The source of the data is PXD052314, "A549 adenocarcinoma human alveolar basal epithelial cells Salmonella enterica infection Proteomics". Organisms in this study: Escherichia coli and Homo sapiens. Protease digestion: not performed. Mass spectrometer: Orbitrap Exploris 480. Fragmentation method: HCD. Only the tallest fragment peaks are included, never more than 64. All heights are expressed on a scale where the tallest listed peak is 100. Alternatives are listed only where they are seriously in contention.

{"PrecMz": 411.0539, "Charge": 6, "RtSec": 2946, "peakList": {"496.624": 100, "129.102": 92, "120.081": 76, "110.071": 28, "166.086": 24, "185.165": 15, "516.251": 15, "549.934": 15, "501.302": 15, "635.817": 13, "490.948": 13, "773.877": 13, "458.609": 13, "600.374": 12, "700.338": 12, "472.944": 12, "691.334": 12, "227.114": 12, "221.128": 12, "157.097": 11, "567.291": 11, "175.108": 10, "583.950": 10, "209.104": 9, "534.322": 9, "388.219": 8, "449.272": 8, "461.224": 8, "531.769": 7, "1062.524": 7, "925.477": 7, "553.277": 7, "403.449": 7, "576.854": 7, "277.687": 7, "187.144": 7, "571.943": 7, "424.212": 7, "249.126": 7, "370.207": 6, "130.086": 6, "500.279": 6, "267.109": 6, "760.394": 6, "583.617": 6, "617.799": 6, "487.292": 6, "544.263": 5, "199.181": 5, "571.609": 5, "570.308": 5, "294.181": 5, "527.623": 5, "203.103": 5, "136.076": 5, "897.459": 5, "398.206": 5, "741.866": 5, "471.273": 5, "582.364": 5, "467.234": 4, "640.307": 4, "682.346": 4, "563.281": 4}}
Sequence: LVKTGTITTFEHAHNMRVMKF
Assignment confidence: high
Mods: none
Calculated monoisotopic mass: 2460.2770 Da
Precursor mass error: +1.1 ppm
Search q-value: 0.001
Protein: Elongation factor 2 (EEF2, P13639)
Residues: 479-499
Precursor neutral mass: 2460.280 Da
Order not fixed by the main ion series: L1-T6, N15-M19
Identified fragments: 120.08: imm F, 110.07: imm H, 166.09: y1, 185.17: a2, 516.25: y12^3+, 549.93: y13^3+, 635.82: y10^2+, 773.88: y12^2+, 600.37: b6, 700.34: y11^2+, 691.33: y11-18^2+, 567.29: y9^2+, 583.95: y14^3+ 13C, 388.22: int. KTGT, 449.27: b9-18^2+, 531.77: y8^2+, 1062.52: y8, 925.48: y7, 424.21: y10^3+, 760.39: b14-17^2+, 583.62: y14^3+, 294.18: y2, 582.36: b6-18, 467.23: y11^3+